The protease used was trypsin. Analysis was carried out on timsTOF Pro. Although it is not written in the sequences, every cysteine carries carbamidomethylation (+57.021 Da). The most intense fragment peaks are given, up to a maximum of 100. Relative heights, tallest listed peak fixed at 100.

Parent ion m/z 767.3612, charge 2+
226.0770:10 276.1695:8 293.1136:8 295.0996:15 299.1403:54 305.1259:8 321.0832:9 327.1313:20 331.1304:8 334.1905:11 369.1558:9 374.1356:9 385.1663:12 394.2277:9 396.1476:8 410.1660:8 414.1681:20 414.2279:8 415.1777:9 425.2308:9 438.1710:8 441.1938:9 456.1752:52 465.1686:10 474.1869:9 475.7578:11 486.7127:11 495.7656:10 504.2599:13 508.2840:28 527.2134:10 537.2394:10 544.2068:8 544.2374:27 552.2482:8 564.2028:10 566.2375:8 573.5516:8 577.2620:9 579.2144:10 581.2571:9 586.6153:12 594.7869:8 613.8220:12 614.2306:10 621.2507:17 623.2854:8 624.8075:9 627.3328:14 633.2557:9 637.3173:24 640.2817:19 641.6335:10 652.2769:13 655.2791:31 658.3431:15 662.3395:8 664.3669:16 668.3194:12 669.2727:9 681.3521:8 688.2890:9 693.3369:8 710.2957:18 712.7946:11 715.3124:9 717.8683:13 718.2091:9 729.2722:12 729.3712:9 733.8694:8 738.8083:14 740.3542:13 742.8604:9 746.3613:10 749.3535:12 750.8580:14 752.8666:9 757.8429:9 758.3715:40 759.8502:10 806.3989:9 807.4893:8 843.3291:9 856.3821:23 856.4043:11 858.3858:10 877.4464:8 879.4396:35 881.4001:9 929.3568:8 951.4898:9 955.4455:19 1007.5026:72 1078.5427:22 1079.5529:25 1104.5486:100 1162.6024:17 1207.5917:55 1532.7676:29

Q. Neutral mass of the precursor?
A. Computed: 1532.708 Da. Method: (m/z − 1.00728) × 2.

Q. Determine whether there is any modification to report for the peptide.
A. Negative.

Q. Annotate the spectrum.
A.
276.1695 y2-H2O
299.1403 a2
327.1313 b2
438.1710 b3-H2O
456.1752 b3
504.2599 y8++
508.2840 y4
527.2134 b4
637.3173 y5
655.2791 b5
879.4396 y7
1007.5026 y8
1078.5427 y9
1079.5529 y9 iso1
1207.5917 y10

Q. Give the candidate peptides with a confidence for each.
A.
1. YYEAQLEEVDFK - 99%

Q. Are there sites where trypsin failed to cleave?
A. Zero.

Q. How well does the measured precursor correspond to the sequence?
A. +2.8 ppm, based on a calculated m/z of 767.3590.

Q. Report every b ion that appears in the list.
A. b2, b3, b4 and b5.